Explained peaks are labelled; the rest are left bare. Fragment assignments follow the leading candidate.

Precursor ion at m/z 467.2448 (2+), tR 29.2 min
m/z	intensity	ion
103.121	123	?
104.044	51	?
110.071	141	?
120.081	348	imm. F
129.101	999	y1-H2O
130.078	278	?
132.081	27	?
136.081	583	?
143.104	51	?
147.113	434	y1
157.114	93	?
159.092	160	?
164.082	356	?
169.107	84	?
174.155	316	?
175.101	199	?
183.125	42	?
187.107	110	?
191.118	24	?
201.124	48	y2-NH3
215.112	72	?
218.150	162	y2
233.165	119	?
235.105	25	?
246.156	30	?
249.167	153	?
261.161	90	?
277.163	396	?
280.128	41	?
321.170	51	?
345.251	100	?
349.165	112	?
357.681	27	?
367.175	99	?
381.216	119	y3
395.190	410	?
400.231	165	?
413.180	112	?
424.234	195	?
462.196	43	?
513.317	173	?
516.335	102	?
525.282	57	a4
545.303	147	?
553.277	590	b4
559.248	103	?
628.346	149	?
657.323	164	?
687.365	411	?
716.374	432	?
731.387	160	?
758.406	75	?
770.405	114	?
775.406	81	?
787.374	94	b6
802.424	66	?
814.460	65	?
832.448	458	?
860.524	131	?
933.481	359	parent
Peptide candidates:
  KNYFYAK, 0.70
Measured neutral mass: 932.475 Da

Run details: The digesting enzyme was trypsin.